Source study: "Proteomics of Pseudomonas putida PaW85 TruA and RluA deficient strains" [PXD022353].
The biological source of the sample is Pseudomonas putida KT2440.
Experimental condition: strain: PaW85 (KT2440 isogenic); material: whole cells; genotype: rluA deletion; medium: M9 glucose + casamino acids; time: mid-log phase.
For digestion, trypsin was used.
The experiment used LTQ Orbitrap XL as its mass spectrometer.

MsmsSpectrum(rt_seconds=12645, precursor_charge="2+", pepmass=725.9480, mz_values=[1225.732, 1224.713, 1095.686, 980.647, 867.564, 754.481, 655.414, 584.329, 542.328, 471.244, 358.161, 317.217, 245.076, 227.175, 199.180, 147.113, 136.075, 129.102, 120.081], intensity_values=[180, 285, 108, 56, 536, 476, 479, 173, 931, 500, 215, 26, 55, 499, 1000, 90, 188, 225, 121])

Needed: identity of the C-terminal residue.
Lysine (K).

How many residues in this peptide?
A total of 13 residues.

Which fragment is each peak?
147.113 -> y1+ +K, 317.217 -> y3+ +GL, 542.328 -> y5+ +PQ, 655.414 -> y6+ +L, 754.481 -> y7+ +V, 867.564 -> y8+ +L, 980.647 -> y9+ +I, 1224.713 -> y11+ +ED, 227.175 -> b2+ +LI, 471.244 -> b4+ +ED, 584.329 -> b5+ +I, 129.102 -> y1-H2O+, 199.180 -> a2+, 245.076 -> ED internal, 358.161 -> IED internal

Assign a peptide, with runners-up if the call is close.
LIEDILVLPQGLK (0.99)

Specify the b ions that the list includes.
b2, b4 and b5.

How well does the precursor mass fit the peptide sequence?
The m/z should be 725.9476 in theory, so the error is +0.5 ppm.

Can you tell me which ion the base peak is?
Peak at m/z 199.180, assigned a2+: the first 2 residues (LI), charge 1+, minus CO.

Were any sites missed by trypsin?
There are none.